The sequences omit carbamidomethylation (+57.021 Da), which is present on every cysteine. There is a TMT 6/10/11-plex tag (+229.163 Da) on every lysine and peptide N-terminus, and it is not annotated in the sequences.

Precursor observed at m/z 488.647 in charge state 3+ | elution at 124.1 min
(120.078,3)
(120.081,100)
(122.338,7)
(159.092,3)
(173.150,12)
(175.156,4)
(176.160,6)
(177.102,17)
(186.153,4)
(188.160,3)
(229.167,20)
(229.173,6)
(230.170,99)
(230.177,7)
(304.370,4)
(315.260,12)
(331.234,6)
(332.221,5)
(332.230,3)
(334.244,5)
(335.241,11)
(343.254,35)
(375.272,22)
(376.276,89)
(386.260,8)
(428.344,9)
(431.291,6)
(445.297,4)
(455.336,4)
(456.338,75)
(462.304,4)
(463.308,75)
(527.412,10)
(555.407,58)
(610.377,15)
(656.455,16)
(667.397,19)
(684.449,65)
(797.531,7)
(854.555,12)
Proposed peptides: {"LLVELGFSK": "99%"}
Mods: only the fixed ones | Formula: C64[13C]8H120N12[15N]2O17 | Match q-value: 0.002 | Source protein: Ribonucleoside-diphosphate reductase subunit M2 B (RRM2B, Q7LG56) | Position in protein: 293-301 | Species: Homo sapiens | Residues the ladder does not order: none
Identified fragments: 120.081 [imm F], 230.170 [intact tag], 376.276 [y1], 456.338 [b2], 463.308 [y2], 684.449 [b4], 555.407 [b3], 343.254 [b1], 667.397 [y4], 656.455 [a4], 610.377 [y3], 315.260 [a1], 854.555 [b6], 527.412 [a3], 428.344 [a2], 797.531 [b5], 445.297 [y2-H2O]

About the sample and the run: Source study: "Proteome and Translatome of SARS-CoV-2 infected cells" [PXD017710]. Organism: Homo sapiens. The sample: run type: fraction series; material: cells; fraction: 7. enzyme=trypsin. These are HCD spectra acquired on Q Exactive HF.